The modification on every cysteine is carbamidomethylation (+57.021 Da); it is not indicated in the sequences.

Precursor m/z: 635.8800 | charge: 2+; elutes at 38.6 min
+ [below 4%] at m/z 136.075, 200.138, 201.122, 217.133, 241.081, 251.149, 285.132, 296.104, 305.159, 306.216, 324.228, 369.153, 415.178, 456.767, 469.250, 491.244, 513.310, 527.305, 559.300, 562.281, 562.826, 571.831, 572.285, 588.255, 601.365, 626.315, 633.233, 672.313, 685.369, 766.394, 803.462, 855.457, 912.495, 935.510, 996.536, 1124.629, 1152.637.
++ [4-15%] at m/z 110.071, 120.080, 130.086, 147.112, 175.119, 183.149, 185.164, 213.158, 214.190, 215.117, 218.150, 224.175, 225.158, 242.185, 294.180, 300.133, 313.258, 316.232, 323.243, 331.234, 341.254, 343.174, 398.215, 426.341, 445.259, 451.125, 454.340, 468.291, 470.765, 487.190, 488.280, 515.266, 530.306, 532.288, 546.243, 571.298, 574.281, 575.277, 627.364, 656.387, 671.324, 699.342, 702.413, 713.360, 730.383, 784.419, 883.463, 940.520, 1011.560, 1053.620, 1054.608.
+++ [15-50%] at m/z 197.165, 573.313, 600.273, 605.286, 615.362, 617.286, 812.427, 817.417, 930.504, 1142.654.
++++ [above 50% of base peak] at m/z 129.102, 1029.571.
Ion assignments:
147.112: y1 +K
218.150: y2 +A
331.234: y3 +L
468.291: y4 +H
615.362: y5 +F
730.383: y6 +D
817.417: y7 +S
930.504: y8 +I
1029.571: y9 +V
1142.654: y10 +I
571.831: y10++
242.185: b2 +KI
341.254: b3 +V
454.340: b4 +I
803.462: b7 +SDF
940.520: b8 +H
470.765: b8++
1053.620: b9 +L
527.305: b9++
562.826: b10++ +A
129.102: y1-H2O
130.086: y1-NH3
200.138: y2-H2O
201.122: y2-NH3
713.360: y6-NH3
912.495: y8-H2O
1011.560: y9-H2O
224.175: b2-H2O
225.158: b2-NH3
323.243: b3-H2O
324.228: b3-NH3
214.190: a2
313.258: a3
426.341: a4
627.364: precursor-NH3++
185.164: IV-CO internal
213.158: IV internal
251.149: HL internal
285.132: FH internal
398.215: FHL internal
487.190: SDFH internal
110.071: immonium H
120.080: immonium F
Best match: KIVISDFHLAK - very high
Theoretical neutral mass: 1269.7445 Da
Cleavages seen: 10 of 10
From protein: CaM kinase-like vesicle-associated protein (CAMKV, Q8NCB2)
Taxon: Homo sapiens
Precursor neutral mass: 1269.745 Da
Order not fixed by the main ion series: none

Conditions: The biological material was derived from Homo sapiens. Ion dissociation was performed by HCD.